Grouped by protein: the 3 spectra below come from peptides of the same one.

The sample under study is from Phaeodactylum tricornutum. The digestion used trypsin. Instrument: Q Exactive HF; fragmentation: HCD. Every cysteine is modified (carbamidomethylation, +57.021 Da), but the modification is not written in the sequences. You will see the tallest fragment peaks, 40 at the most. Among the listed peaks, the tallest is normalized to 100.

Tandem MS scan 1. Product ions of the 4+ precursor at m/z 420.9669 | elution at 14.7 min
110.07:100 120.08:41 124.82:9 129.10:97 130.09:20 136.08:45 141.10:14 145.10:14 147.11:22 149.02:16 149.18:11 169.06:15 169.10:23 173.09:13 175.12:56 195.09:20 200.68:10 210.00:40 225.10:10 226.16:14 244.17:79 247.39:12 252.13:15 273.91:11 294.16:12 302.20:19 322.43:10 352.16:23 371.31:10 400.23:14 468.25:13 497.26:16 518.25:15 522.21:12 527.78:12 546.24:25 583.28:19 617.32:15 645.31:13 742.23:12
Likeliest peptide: GHVDHVPATALDSHPK (99%)
Fragment matches:
| m/z | ion |
|---|---|
| 110.07 | H immonium |
| 129.10 | y1-H2O |
| 130.09 | y1-NH3 |
| 147.11 | y1 |
| 195.09 | b2 |
| 226.16 | y2-H2O |
| 244.17 | y2 |
| 294.16 | b3 |
| 352.16 | internal HVD |
| 518.25 | a5 |
| 546.24 | b5 |
| 583.28 | y5 |
| 645.31 | b6 |

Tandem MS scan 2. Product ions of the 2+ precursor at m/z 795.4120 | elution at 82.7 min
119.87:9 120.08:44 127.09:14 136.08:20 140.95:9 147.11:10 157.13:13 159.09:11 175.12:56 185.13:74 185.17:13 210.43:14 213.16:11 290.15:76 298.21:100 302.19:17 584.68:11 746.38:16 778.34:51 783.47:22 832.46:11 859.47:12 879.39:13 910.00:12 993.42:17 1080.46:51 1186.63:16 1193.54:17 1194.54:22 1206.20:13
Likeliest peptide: LALVLSNTPFEDDR (99%)
Fragment matches:
| m/z | ion |
|---|---|
| 120.08 | F immonium |
| 157.13 | a2 |
| 175.12 | y1 |
| 185.13 | b2 |
| 185.17 | internal LV-CO |
| 213.16 | internal LV |
| 290.15 | y2 |
| 298.21 | b3 |
| 778.34 | y6 |
| 879.39 | y7 |
| 993.42 | y8 |
| 1080.46 | y9 |
| 1193.54 | y10 |
| 1194.54 | y10 13C |

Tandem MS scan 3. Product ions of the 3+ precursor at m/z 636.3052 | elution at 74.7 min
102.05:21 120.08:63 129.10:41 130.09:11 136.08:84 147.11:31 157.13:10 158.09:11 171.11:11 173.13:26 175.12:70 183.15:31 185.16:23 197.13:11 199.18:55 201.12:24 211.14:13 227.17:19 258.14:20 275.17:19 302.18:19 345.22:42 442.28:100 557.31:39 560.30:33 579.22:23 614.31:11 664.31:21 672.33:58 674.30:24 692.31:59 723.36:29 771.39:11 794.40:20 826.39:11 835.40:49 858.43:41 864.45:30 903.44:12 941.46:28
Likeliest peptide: TPYGCLPIM(ox)SVDDGPLR (99%)
Fragment matches:
| m/z | ion |
|---|---|
| 136.08 | Y immonium |
| 158.09 | y1-NH3 |
| 171.11 | a2 |
| 175.12 | y1 |
| 183.15 | internal LP-CO |
| 211.14 | internal LP |
| 442.28 | y4 |
| 557.31 | y5 |
| 579.22 | b5 |
| 672.33 | y6 |
| 674.30 | b6-H2O |
| 692.31 | b6 |
| 771.39 | y7 |
| 858.43 | y8 |
| 903.44 | y16^2+ |

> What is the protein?
Glutathione S-transferase (PTTT1_LOCUS40471, A0A8J9XAF6).

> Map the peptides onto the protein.
LALVLSNTPFEDDR (23-36), TPYGCLPIMSVDDGPLR (49-65), GHVDHVPATALDSHPK (187-202).

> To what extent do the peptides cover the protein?
Sequence coverage: 47/225 residues, 21%.